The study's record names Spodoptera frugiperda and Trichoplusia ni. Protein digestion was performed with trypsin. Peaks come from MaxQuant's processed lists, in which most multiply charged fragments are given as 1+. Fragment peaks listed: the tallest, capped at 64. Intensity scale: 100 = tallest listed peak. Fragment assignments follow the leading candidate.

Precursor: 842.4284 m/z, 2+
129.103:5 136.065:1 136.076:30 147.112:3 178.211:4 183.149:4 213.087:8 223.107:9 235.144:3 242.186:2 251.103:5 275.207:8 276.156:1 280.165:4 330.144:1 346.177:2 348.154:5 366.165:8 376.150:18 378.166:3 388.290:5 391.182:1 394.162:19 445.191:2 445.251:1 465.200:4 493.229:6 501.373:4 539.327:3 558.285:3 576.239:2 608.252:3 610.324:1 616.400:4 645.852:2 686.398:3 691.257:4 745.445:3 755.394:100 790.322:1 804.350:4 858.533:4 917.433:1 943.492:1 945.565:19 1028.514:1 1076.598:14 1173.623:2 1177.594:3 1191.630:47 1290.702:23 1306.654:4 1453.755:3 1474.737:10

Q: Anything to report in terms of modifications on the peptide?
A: Affirmative: acetylation on the N-terminus.

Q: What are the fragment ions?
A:
147.11 → y1 +K
275.21 → y2 +K
388.29 → y3 +I
501.37 → y4 +I
616.40 → y5 +D
745.45 → y6 +E
858.53 → y7 +L
945.57 → y8 +S
1076.60 → y9 +M
1191.63 → y10 +D
1290.70 → y11 +V
645.85 → y11++
1453.76 → y12 +Y
394.16 → b3 +[+42.0106]-TSY
493.23 → b4 +V
608.25 → b5 +D
129.10 → y1-H2O
1173.62 → y10-H2O
213.09 → b2-H2O
376.15 → b3-H2O
366.17 → a3
223.11 → int SY-CO
242.19 → int IK
251.10 → int SY
378.17 → int YVD
445.19 → int SLED
465.20 → int SYVD
136.08 → Imm-Y

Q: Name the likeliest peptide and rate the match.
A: [+42.0106]-TSYVDMSLEDIIKK, probability 0.99